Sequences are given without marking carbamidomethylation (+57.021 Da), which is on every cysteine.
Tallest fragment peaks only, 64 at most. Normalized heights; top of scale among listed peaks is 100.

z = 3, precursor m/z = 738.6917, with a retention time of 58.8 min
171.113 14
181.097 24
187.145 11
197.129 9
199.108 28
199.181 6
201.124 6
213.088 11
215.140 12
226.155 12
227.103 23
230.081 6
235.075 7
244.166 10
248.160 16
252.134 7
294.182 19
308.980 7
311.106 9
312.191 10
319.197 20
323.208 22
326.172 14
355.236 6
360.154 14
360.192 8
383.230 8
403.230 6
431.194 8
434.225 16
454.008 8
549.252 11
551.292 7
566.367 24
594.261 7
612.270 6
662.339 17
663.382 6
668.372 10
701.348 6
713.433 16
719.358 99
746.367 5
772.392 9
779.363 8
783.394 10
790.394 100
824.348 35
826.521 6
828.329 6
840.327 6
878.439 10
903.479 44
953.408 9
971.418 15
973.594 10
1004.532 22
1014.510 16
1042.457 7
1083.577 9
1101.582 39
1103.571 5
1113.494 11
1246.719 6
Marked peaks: 248.160 = y2; 319.197 = y3; 434.225 = y4; 549.252 = y5; 662.339 = y6; 719.358 = y7; 790.394 = y8; 903.479 = y9; 1004.532 = y10; 1101.582 = y11; 551.292 = y11²⁺; 215.140 = b2; 612.270 = b5; 824.348 = b7; 971.418 = b8; 1042.457 = b9; 1113.494 = b10; 701.348 = y7-H2O; 772.392 = y8-H2O; 1083.577 = y11-H2O; 197.129 = b2-H2O; 360.192 = b3-H2O; 594.261 = b5-H2O; 953.408 = b8-H2O; 187.145 = a2; 171.113 = int GL; 181.097 = int PT-H2O; 199.108 = int PT; 213.088 = int PD; 235.075 = int M(ox)S; 294.182 = int PTL-H2O; 311.106 = int YM(ox); 312.191 = int PTL; 355.236 = int LAGL; 360.154 = int PDF; 383.230 = int APTL; 431.194 = int PDFA
First choice: ITYM(ox)SPDFAAPTLAGLDDATK (near certain, 99%)
Mods: oxidation on M4; Theoretical neutral mass: 2213.0562 Da; Mass error: -1.3 ppm; Explained intensity: 72%; Measured neutral mass: 2213.053 Da; Order taken from the database: I1-T2, Y3-S5, P6-D7, T20-K21

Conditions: Digestion protease: trypsin. MS2 spectra: HCD, acquired on Q Exactive HF.